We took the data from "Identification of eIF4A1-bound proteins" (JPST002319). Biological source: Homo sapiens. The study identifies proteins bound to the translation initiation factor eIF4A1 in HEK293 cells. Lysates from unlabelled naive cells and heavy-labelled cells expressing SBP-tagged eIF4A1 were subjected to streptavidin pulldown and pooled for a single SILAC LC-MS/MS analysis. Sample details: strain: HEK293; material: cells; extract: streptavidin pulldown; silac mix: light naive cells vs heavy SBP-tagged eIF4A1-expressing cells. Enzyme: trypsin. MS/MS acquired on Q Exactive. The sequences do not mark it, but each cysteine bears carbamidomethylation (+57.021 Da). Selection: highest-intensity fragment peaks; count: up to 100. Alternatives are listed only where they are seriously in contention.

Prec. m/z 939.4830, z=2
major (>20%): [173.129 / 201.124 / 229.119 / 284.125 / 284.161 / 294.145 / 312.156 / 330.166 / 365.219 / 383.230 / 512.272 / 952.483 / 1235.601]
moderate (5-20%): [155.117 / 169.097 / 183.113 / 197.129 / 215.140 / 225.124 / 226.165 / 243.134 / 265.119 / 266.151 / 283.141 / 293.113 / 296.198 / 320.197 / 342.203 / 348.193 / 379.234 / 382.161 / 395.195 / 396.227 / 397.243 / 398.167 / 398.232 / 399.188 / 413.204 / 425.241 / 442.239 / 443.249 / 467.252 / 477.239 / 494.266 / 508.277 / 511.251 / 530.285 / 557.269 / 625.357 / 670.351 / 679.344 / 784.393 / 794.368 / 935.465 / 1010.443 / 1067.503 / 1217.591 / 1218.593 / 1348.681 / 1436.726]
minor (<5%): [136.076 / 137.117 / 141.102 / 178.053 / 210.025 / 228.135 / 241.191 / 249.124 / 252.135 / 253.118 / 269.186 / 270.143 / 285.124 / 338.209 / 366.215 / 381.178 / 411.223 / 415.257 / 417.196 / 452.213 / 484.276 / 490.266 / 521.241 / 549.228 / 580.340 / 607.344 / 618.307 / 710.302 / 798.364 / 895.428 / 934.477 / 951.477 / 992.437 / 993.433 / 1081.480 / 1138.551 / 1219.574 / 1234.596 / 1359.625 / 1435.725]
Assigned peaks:
226.165 y2 +AK[+8.0142]
442.239 y4 +SE
557.269 y5 +D
670.351 y6 +L
784.393 y7 +N
952.483 y9 +PA
1067.503 y10 +D
1138.551 y11 +A
1235.601 y12 +P
618.307 y12^2
1348.681 y13 +I
1435.725 y14 +S
201.124 b2 +TV
330.166 b3 +E
443.249 b4 +L
530.285 b5 +S
1436.726 b14
137.117 y1-H2O
934.477 y9-H2O
935.465 y9-NH3
1217.591 y12-H2O
183.113 b2-H2O
312.156 b3-H2O
425.241 b4-H2O
512.272 b5-H2O
625.357 b6-H2O
173.129 a2
415.257 a4
141.102 PA-CO internal
169.097 PA internal
215.140 EL-CO internal
225.124 EL-H2O internal
228.135 NL internal
229.119 VE internal
243.134 EL internal
283.141 PAN internal
284.125 PAD internal
342.203 VEL internal
381.178 PADP internal
396.227 PANL internal
398.167 DPAN internal
452.213 PADPA internal
511.251 PANLD internal
1218.593 y12-H2O M+1
Top candidate: TVELSIPADPANLDSEAK[+8.0142], high
Molecular formula: C74[13C]6H132N18[15N]2O31
Theoretical neutral mass: 1876.9509 Da
Matched intensity: 67%
Cleavages seen: 13 of 17
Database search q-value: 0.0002
From protein: Acetyl-CoA carboxylase 1 (ACACA, Q13085)
Residues: 1992-2009
Stretches of unproven order: T1-V2, P10-A11, S15-E16, A17-K18